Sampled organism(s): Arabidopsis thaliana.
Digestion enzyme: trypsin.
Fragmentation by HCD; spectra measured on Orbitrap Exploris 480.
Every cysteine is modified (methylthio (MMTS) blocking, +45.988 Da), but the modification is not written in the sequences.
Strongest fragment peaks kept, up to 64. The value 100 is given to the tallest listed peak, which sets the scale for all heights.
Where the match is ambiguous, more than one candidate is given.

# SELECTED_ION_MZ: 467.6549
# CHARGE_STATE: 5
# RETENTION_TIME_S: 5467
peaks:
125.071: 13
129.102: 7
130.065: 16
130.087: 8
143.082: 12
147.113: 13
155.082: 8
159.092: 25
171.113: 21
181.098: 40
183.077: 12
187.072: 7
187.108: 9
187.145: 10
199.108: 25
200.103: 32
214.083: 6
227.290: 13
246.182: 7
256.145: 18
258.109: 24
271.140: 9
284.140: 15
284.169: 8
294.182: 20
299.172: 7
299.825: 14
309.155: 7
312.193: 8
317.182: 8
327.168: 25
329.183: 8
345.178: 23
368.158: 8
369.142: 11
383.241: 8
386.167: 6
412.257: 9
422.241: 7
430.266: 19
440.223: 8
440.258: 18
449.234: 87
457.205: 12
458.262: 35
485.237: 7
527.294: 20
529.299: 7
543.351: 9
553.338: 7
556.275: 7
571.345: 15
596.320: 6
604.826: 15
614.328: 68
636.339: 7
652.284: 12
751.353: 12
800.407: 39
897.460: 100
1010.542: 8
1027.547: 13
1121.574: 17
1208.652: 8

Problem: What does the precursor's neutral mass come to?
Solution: 2333.238 Da, found by subtracting 1.00728 from the m/z and multiplying the difference by 5.

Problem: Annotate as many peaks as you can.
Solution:
- y8, 897.46
- y8(2+), 449.23
- y6, 614.33
- int. PT-H2O, 181.10
- y7, 800.41
- b5, 458.26
- int. AQ, 200.10
- b4-H2O, 327.17
- int. PT, 199.11
- Imm-W, 159.09
- int. AAD, 258.11
- b4, 345.18
- b2, 171.11
- int. PTL-H2O, 294.18
- y5, 527.29
- a5, 430.27
- int. PW-CO, 256.15
- int. PW, 284.14
- y11(2+), 604.83
- b6, 571.35
- y8(3+), 299.83
- y1, 147.11
- b11, 1027.55
- int. AA, 143.08
- int. PWSGSH, 652.28
- int. AQA, 271.14
- a6, 543.35
- y1-NH3, 130.09
- int. PTL, 312.19
- y3, 383.24
- y9, 1010.54
- a4, 317.18
- y11, 1208.65
- y2, 246.18
- b6-H2O, 553.34
- int. AD, 187.07
- y1-H2O, 129.10
- y6-H2O, 596.32
- int. QAAD, 386.17

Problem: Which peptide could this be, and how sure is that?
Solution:
1. IGSSLIAQAADVPTLPWSGSHVK, 99%

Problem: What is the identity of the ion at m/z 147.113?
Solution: Ion y1 is the peak at m/z 147.113: the last residue (K), charge 1+.

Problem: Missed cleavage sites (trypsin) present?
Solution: No.